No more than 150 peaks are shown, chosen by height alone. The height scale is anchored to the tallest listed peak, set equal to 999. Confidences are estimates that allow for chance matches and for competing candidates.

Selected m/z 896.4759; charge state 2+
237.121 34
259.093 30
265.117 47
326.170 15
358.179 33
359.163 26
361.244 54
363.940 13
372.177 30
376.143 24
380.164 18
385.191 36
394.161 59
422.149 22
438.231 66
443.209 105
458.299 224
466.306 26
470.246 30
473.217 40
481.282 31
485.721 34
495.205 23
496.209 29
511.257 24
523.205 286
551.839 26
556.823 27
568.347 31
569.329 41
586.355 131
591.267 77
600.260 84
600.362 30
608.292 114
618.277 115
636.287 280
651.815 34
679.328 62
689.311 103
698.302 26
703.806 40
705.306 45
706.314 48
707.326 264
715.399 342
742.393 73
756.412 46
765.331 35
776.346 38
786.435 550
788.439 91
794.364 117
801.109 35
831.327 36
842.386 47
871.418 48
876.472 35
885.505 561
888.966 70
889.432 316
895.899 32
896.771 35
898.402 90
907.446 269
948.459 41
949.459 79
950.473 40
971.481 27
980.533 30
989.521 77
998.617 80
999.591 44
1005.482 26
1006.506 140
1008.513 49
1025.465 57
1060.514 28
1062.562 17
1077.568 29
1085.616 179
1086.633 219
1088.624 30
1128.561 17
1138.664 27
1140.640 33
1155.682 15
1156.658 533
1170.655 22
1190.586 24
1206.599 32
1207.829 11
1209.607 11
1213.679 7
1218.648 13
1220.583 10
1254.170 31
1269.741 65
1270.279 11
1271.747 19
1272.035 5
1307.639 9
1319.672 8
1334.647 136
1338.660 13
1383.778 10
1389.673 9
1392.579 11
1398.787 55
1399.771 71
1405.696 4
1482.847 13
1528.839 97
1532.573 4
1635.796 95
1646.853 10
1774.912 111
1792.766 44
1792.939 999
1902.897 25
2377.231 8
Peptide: TYEEIASLVAEQPK(hib)K 0.90
Modifications: hydroxyisobutyrylation on K14; Chemical formula: C80H130N18O28; Calculated mass: 1790.9302 Da; Error: +3.9 ppm; Intensity explained: 54%; Backbone bonds with an ion: 12 of 14; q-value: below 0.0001; From protein: Sorting nexin-9 (Snx9, Q91VH2); Organism: Mus musculus; Observed mass: 1790.937 Da
Marked peaks: a2 237.121 | int(EE) 259.093 | b2 265.117 | y2 361.244 | int(EEI) 372.177 | b3 394.161 | y3 458.299 | b4 523.205 | y4-H2O 568.347 | y4-NH3 569.329 | y4 586.355 | a5 608.292 | b5-H2O 618.277 | b5 636.287 | a6 679.328 | b6-H2O 689.311 | b6 707.326 | y5 715.399 | b7-H2O 776.346 | y6 786.435 | b7 794.364 | y7 885.505 | b8-H2O 889.432 | b8 907.446 | b9 1006.506 | y9 1085.616 | y10 1156.658 | b11 1206.599 | y11 1269.741 | b12 1334.647 | y12 1398.787

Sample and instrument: Biological source: Mus musculus. Recorded for this sample: material: kidney. Cleavage enzyme: trypsin. MS instrument: timsTOF Pro. Fragment m/z values are singly charged equivalents where a charge could be assigned, and as recorded otherwise.